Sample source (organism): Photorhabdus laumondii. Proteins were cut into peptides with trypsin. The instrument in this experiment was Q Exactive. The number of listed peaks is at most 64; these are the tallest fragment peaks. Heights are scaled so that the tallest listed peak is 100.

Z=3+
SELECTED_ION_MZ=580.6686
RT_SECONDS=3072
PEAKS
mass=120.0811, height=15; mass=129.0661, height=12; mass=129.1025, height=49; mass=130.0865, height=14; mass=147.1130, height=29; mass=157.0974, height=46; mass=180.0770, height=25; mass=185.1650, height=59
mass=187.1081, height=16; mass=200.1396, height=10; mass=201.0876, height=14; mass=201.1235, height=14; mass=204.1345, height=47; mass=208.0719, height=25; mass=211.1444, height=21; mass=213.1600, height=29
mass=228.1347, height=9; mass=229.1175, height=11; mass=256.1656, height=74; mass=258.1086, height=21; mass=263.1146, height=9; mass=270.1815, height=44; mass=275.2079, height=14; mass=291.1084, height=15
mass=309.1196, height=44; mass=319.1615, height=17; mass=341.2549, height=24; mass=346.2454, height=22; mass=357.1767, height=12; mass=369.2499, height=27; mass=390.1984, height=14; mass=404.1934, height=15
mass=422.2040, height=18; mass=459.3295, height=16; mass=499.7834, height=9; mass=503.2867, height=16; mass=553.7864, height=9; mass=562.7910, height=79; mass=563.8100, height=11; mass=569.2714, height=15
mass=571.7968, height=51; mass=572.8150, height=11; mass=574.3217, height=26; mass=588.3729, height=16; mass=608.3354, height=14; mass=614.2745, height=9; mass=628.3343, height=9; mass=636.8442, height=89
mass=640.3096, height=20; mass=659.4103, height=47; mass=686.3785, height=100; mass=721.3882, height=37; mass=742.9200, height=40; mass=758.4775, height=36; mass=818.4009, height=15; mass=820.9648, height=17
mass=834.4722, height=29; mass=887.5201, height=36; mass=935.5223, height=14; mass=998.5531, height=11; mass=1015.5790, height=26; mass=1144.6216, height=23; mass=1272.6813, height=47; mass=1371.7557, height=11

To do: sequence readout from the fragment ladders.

Precursor m/z 580.6686 at 3+ works out to 1738.984 Da neutral mass.

y series, reading in from the C-terminus, initial value water plus a proton (19.018):
y1 147.1130: +128.0952 = K
y2 275.2079: +128.0949 = K
y3 346.2454: +71.0375 = A
y4 459.3295: +113.0841 = L/I
y5 588.3729: +129.0434 = E
y6 659.4103: +71.0374 = A
y7 758.4775: +99.0672 = V
y8 887.5201: +129.0426 = E
y9 1015.5790: +128.0589 = Q
y10 1144.6216: +129.0426 = E
y ion 1272.6813: +128.0597 = possibly Q, or A + G
y ion 1371.7557: +99.0744 = V
The whole peptide (MH+) lies 368.24 above the last y ion, matching residues left unassigned

From the N-terminus, the b series, with one proton (1.007) as its origin:
b ion 157.0974: +156.0901 = possibly R, or G + V
b ion 256.1656: +99.0682 = V
b ion 369.2499: +113.0843 = L/I

Partial sequence: [156.0901]VLV[128.0597]EQEVAELAKK. Each L may be isoleucine.

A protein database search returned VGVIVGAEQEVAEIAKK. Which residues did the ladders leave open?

The gap of 156.0901 is VG, calculated 156.090.
The gap of 128.0597 is GA, calculated 128.059.
The peptide's calculated mass is 1738.983 Da.

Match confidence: 99%
Peaks accounted for:
686.38 y13++
636.84 y12++
256.17 b3+
185.17 int. VI-CO
129.10 a2+
1272.68 y12+
659.41 y6+
157.10 b2+
270.18 int. GVI
742.92 y14++
887.52 y8+
758.48 y7+
213.16 int. VI
147.11 y1+
369.25 b4+
1015.58 y9+
341.25 a4+
1144.62 y10+
346.25 y3+
258.11 int. EQ
820.96 y16++
459.33 y4+
588.37 y5+
608.34 y11++
130.09 y1-NH3+
201.12 int. EV-CO
275.21 y2+
201.09 int. AE
357.18 int. QEV
129.07 int. GA
1371.76 y13+
229.12 int. EV
563.81 y10-H2O++
998.55 y9-NH3+
572.82 y10++
200.14 int. AK
499.78 y9-NH3++
228.13 int. VGA
628.33 y12-NH3++